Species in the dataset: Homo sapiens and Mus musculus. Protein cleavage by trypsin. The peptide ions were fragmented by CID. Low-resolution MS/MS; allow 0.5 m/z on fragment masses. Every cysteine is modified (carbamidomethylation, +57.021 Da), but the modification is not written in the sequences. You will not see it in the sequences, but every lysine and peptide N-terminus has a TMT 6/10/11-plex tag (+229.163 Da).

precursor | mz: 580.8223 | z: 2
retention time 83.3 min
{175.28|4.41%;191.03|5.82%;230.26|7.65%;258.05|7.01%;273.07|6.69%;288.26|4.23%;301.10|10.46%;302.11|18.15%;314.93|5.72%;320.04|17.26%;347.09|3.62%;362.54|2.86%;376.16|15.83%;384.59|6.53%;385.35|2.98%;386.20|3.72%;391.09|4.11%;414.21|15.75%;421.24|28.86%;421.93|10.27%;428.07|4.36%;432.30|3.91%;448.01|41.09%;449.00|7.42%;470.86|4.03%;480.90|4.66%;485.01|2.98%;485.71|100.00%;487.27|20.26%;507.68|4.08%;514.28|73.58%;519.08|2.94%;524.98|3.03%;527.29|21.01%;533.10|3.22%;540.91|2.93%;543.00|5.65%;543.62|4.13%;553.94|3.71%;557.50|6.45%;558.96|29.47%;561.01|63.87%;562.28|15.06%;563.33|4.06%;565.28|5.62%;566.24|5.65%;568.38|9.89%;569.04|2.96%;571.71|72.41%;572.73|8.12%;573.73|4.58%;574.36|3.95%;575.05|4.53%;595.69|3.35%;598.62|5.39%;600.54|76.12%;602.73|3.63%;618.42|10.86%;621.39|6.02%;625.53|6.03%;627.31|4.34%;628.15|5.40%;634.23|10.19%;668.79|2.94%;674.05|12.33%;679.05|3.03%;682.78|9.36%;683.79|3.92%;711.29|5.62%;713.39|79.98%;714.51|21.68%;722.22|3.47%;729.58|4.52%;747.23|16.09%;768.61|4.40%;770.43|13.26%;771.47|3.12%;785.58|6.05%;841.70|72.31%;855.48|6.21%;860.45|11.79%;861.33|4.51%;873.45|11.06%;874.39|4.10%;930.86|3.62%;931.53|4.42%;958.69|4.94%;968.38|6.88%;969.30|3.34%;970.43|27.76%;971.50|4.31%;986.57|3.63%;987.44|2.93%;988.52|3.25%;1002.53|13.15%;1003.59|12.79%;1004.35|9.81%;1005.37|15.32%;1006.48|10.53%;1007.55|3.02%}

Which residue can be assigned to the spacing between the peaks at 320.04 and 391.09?
The peaks are 71.05 apart, matching alanine (A) with residue mass 71.04.

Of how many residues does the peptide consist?
It contains 10 residues.

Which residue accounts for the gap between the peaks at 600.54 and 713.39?
The separation is 112.85, consistent with leucine or isoleucine (L/I) at residue mass 113.08.

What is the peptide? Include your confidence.
  SGIIIGAEGD, probability 99%

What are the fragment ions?
191.03 (y2+), 320.04 (y3+), 391.09 (y4+), 448.01 (y5+), 561.01 (y6+), 674.05 (y7+), 487.27 (b3+), 600.54 (b4+), 713.39 (b5+), 770.43 (b6+), 841.70 (b7+), 970.43 (b8+), 302.11 (y3-H2O+), 571.71 (precursor-H2O++), 449.00 (y5+ 13C), 714.51 (b5+ 13C), 771.47 (b6+ 13C), 971.50 (b8+ 13C)

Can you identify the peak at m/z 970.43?
That's b8+ at m/z 970.43, in other words the first 8 residues (SGIIIGAE), charge 1+.

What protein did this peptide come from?
Sodium/calcium exchanger 2 (SLC8A2, Q9UPR5, Homo sapiens), residues 266 to 275 (not unique: other genes encoding it, 2).